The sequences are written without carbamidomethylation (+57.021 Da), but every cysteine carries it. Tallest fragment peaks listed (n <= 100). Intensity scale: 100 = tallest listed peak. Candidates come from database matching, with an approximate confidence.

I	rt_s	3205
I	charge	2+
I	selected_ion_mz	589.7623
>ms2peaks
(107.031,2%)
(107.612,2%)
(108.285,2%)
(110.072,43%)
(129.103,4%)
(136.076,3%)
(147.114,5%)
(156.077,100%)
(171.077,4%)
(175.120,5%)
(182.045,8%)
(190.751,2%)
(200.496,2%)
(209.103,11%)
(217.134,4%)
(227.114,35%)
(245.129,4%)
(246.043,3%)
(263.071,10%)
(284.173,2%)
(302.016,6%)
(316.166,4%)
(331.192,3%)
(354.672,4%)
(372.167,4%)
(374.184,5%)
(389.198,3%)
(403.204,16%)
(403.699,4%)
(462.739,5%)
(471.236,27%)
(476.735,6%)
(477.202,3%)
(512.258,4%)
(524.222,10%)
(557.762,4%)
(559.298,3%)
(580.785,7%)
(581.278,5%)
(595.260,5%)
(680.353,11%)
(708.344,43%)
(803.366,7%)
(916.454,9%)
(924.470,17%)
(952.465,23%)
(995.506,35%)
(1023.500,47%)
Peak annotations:
mz,ion
147.114,y(1)
284.173,y(2)
559.298,y(5)
803.366,y(7)
916.454,y(8)
263.071,b(2)
129.103,y(1)-H2O
471.236,y(4)-NH3
557.762,parent-CH4SO 2+
110.072,imm H
ID: DM[+15.9949]IEDAGFHK
Est. probability: 0.99
Elemental formula: C50H75N13O18S
Calculated monoisotopic mass: 1177.5074 Da
Error: +2.3 ppm
Share of listed intensity explained: 20%
Cleavages seen: 5 of 9
Source protein: 2-methoxy-6-polyprenyl-1,4-benzoquinol methylase, mitochondrial (COQ5, Q5HYK3)
Protein positions: 299-308

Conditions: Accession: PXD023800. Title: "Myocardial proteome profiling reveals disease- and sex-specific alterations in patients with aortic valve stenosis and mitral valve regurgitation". The origin of the sample is Homo sapiens. The sample: run type: pooled QC; method: Q Exactive HF-X, label-free data-dependent acquisition, unfractionated. The protein sample was treated with trypsin for digestion. Spectra were acquired by HCD fragmentation.